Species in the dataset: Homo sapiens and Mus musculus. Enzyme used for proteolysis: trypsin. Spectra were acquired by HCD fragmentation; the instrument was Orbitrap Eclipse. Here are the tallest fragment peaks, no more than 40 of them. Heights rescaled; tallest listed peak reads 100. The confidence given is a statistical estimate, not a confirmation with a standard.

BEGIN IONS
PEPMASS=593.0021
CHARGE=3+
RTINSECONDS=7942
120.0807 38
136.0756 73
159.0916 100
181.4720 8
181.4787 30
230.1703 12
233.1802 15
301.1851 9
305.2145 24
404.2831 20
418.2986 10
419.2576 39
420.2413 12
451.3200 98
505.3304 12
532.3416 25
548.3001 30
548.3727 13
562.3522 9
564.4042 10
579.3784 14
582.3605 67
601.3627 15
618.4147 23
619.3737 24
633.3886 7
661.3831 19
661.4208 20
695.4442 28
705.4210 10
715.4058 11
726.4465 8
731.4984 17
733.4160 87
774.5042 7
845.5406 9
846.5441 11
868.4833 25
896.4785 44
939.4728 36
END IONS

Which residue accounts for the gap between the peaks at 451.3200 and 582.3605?
The interval measures 131.0405 and matches methionine (M), residue mass 131.0405.

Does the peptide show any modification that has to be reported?
Yes, the following: a TMTpro tag on the N-terminus and a TMTpro tag on K9.

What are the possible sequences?
1. (+304.21)-NLSNYWLMK(+304.21)	high, 99%

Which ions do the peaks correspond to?
- W immonium, 159.0916
- y1, 451.3200
- b4, 733.4160
- Y immonium, 136.0756
- y2, 582.3605
- b5, 896.4785
- b1, 419.2576
- y3, 695.4442
- a5, 868.4833
- b2, 532.3416
- whole tag, 305.2145
- b3, 619.3737
- b3-H2O, 601.3627
- b4-H2O, 715.4058
- a4, 705.4210

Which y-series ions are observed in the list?
y1, y2 and y3.

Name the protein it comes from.
Thymocyte nuclear protein 1 (Thyn1, Q91YJ3, Mus musculus), residues 53 to 61.